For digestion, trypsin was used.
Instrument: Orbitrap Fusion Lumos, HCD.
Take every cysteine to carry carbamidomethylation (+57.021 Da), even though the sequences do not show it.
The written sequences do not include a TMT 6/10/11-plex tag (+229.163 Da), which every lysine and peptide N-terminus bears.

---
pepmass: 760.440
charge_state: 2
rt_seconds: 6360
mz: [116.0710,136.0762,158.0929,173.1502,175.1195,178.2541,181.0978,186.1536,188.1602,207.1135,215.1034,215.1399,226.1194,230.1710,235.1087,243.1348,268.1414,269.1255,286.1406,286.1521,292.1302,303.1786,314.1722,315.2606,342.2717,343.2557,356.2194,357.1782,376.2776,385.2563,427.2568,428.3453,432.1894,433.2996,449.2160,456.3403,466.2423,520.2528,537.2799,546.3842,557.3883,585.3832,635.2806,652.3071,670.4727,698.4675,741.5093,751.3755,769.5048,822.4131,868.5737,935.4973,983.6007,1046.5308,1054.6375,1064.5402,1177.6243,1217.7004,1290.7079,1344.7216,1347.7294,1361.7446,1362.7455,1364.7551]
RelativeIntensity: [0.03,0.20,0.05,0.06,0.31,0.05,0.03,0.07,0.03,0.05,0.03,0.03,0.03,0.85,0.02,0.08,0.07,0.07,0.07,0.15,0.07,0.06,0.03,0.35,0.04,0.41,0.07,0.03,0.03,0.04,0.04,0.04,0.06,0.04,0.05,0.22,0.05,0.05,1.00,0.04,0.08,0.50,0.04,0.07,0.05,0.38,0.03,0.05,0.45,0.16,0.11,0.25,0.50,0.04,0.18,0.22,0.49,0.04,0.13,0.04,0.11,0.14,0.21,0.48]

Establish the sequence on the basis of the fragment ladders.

The precursor at m/z 760.440, charge 2+, has a neutral mass of 1518.865 Da.

We read the y series from the C-terminus, starting from water plus a proton (19.018):
y1 175.1195: +156.1017 = R
y2 303.1786: +128.0591 = Q
y3 466.2423: +163.0637 = Y
y4 537.2799: +71.0376 = A
y5 652.3071: +115.0272 = D
y6 751.3755: +99.0684 = V
y7 822.4131: +71.0376 = A
y8 935.4973: +113.0842 = L/I
y9 1064.5402: +129.0429 = E
y10 1177.6243: +113.0841 = L/I
From the end of the y ladder to the whole peptide (MH+): 342.25 = L/I with the terminal +229.16

Stepping through the b ions from the N-terminus, beginning from a proton (1.007):
b1 343.2557: +342.2484 = L/I with the terminal +229.16
b2 456.3403: +113.0846 = L/I
b3 585.3832: +129.0429 = E
b4 698.4675: +113.0843 = L/I
b5 769.5048: +71.0373 = A
b6 868.5737: +99.0689 = V
b7 983.6007: +115.0270 = D
b8 1054.6375: +71.0368 = A
b9 1217.7004: +163.0629 = Y
What is left from the last b ion to MH+ less water: 284.16 = a gap that may be Q + R (this step gives no order)

The matched peptide reads ILELAVDAYQR and has a calculated mass of 1518.861 Da. The steps do not tell L from I, so the letters chosen there are not shown by the ladders.

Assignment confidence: confident
Fragment ions:
y4+ 537.2799
cleaved tag 230.1710
b7+ 983.6007
b3+ 585.3832
y10+ 1177.6243
b5+ 769.5048
b1+ 343.2557
b4+ 698.4675
a1+ 315.2606
y1+ 175.1195
y8+ 935.4973
y9+ 1064.5402
b2+ 456.3403
imm(Y) 136.0762
b8+ 1054.6375
y7+ 822.4131
y2-NH3+ 286.1521
b6+ 868.5737
internal-LE 243.1348
a3+ 557.3883
internal-AVD 286.1406
y5+ 652.3071
internal-YQ 292.1302
internal-LEL 356.2194
y2+ 303.1786
y3-NH3+ 449.2160
a4+ 670.4727
y6+ 751.3755
internal-AY-CO 207.1135
y1-NH3+ 158.0929
y3+ 466.2423
y4-NH3+ 520.2528
internal-LELA 427.2568
y5-NH3+ 635.2806
y9-H2O+ 1046.5308
a2+ 428.3453
b9+ 1217.7004
internal-LE-CO 215.1399
internal-VD 215.1034
internal-ELA 314.1722
a5+ 741.5093
internal-AVDA 357.1782
internal-AY 235.1087